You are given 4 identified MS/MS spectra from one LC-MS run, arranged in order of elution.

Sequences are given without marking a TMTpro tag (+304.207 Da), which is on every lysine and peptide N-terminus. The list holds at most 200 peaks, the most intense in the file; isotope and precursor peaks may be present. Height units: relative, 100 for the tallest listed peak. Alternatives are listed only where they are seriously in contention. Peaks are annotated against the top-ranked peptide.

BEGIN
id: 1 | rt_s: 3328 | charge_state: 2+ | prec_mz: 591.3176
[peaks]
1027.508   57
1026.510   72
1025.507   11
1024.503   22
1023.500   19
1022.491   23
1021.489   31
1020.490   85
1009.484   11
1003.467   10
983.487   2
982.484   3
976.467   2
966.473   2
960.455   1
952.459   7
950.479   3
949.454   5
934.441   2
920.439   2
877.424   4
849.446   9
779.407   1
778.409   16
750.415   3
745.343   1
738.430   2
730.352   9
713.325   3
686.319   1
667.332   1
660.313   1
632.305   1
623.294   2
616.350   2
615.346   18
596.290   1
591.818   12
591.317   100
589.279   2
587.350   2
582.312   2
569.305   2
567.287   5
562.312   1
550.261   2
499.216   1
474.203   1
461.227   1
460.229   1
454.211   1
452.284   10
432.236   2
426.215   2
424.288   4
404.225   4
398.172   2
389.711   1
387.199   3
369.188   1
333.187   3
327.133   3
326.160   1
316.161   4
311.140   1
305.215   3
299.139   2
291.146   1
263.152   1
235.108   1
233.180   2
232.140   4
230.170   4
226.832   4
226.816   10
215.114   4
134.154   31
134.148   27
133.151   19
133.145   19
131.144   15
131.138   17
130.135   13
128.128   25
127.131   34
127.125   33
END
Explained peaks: 232.14 = y2; 333.19 = y3; 404.23 = y4; 567.29 = y5; 730.35 = y6; 452.28 = b1; 615.35 = b2; 778.41 = b3; 849.45 = b4; 215.11 = y2-NH3; 316.16 = y3-NH3; 387.20 = y4-NH3; 550.26 = y5-NH3; 713.33 = y6-NH3; 424.29 = a1; 587.35 = a2; 750.42 = a3; 582.31 = p-H2O 2+; 591.32 = p 2+; 398.17 = YYA internal; 499.22 = YYAT internal; 305.22 = whole tag; 127.13 = tag reporter; 127.13 = tag reporter; 128.13 = tag reporter; 130.14 = tag reporter; 131.14 = tag reporter; 131.14 = tag reporter; 133.15 = tag reporter; 133.15 = tag reporter; 134.15 = tag reporter; 134.15 = tag reporter; 591.82 = p 2+ isotope; 616.35 = b2 isotope; 779.41 = b3 isotope
Call: FYYATGR, probability 0.99
Precursor mass error: +0.4 ppm
Matched intensity: 52%
Taxon: Bdellovibrio bacteriovorus
Measured neutral mass: 1180.621 Da

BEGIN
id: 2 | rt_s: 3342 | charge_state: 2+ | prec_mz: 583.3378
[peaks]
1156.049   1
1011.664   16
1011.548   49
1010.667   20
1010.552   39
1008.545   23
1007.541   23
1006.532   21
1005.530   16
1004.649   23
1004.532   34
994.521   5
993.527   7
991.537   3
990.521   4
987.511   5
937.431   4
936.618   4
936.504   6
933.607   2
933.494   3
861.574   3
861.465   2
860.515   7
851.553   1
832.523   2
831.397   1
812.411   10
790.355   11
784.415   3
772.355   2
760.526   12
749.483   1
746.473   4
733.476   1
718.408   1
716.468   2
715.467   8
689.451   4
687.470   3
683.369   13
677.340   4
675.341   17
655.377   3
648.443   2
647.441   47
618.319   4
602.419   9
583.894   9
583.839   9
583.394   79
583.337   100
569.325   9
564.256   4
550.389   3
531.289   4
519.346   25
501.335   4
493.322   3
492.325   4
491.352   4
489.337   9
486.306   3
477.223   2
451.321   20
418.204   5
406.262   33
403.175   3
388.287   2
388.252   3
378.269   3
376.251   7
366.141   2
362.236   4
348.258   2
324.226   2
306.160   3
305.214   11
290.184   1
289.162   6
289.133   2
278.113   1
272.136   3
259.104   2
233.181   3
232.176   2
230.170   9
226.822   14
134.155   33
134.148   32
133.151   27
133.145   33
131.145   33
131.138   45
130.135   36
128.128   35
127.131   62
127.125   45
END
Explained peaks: 306.16 = y2; 477.22 = y4; 564.26 = y5; 677.34 = y6; 376.25 = b1; 489.34 = b2; 602.42 = b3; 689.45 = b4; 746.47 = b5; 860.52 = b6; 289.13 = y2-NH3; 403.18 = y3-NH3; 348.26 = a1; 832.52 = a6; 583.34 = p 2+; 305.21 = whole tag; 127.13 = tag reporter; 127.13 = tag reporter; 128.13 = tag reporter; 130.14 = tag reporter; 131.14 = tag reporter; 131.15 = tag reporter; 133.15 = tag reporter; 133.15 = tag reporter; 134.15 = tag reporter; 134.16 = tag reporter; 583.84 = p 2+ isotope
Call: ALLSGNMR, probability 0.90
Precursor mass error: +0.1 ppm
Matched intensity: 44%
Taxon: Bdellovibrio bacteriovorus
Measured neutral mass: 1164.661 Da

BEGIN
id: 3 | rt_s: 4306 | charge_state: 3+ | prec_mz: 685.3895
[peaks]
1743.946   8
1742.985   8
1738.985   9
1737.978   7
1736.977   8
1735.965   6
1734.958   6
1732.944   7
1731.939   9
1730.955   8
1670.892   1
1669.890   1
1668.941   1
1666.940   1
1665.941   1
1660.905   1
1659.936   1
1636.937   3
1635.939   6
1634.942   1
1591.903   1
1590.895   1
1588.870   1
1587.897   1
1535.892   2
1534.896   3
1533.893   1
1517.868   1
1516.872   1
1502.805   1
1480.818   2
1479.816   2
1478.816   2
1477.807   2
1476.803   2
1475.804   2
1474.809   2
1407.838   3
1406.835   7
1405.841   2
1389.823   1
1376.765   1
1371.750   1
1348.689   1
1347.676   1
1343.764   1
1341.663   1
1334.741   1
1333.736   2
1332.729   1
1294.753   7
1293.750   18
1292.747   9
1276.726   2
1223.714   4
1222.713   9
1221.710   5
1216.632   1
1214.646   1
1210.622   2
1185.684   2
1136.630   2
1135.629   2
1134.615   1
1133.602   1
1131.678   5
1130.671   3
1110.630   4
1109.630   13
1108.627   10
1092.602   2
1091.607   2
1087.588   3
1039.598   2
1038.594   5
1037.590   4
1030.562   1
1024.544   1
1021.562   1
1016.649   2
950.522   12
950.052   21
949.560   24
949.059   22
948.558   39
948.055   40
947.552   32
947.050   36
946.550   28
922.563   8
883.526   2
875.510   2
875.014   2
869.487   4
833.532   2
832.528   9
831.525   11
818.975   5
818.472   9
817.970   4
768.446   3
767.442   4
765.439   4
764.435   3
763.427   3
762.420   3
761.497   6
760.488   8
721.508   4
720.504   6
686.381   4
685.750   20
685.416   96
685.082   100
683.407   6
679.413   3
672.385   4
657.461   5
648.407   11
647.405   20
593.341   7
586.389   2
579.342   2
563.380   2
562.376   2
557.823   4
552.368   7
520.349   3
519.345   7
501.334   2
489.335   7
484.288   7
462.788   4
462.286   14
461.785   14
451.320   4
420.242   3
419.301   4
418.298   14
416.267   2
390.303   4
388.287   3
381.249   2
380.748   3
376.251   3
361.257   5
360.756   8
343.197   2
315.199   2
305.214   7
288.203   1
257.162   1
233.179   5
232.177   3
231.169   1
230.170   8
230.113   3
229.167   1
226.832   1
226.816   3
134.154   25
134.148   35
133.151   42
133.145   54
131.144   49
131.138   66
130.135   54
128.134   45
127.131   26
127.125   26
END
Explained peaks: 451.32 = y1; 552.37 = y2; 683.41 = y3; 869.49 = y4; 1087.59 = y6; 817.97 = y8 2+; 420.24 = b1; 484.29 = b3 2+; 557.82 = b4 2+; 1185.68 = b5; 593.34 = b5 2+; 1371.75 = b6; 1502.81 = b7; 1343.76 = a6; 1474.81 = a7; 305.21 = whole tag; 127.13 = tag reporter; 127.13 = tag reporter; 128.13 = tag reporter; 130.14 = tag reporter; 131.14 = tag reporter; 131.14 = tag reporter; 133.15 = tag reporter; 133.15 = tag reporter; 134.15 = tag reporter; 134.15 = tag reporter; 1475.80 = a7 isotope; 1476.80 = a7 2nd isotope; 1477.81 = a7 3rd isotope
Call: DKDFAWMTK, probability 0.90
Precursor mass error: -1.0 ppm
Matched intensity: 33%
Taxon: Bdellovibrio bacteriovorus
Measured neutral mass: 2053.147 Da
Probable co-eluting peptide: LTQIAIADSDKLR (3+), giving 288.20 = y2; 519.35 = b2; 647.41 = b3; 720.50 = y3; 760.49 = b4; 831.53 = b5; 922.56 = y5; 1037.59 = y6; 1108.63 = y7; 1130.67 = b8; 1221.71 = y8; 1292.75 = y9; 1332.73 = b10; 1405.84 = y10; 1533.89 = y11; 1634.94 = y12

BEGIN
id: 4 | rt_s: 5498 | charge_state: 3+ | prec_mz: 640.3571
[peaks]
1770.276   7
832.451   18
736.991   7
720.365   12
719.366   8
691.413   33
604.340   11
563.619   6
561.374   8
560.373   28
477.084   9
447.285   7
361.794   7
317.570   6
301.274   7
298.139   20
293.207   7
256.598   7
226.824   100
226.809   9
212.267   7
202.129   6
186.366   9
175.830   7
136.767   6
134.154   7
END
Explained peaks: 604.34 = y6; 719.37 = y7; 832.45 = y8; 447.29 = b2; 560.37 = b3; 691.41 = b4; 298.14 = PAE internal; 134.15 = tag reporter; 561.37 = b3 isotope
Call: AALMPAEVIDALSSAR, probability 0.90
Precursor mass error: -1.2 ppm
Matched intensity: 39%
Taxon: Bdellovibrio bacteriovorus
Measured neutral mass: 1918.049 Da

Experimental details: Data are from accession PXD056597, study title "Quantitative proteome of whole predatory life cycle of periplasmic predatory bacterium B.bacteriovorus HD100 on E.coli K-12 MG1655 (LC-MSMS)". The sample comes from Bdellovibrio bacteriovorus HD100. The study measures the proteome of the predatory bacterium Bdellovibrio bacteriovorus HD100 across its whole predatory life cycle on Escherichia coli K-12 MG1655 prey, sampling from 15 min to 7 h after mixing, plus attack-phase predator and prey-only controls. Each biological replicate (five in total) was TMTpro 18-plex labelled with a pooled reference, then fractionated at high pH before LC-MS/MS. Conditions of this sample: strain: HD100 and K-12 MG1655; material: cell pellet; genotype: wild type; medium: Ca/HEPES buffer. The peptides result from digestion with trypsin. Acquisition was done on Orbitrap Fusion Lumos.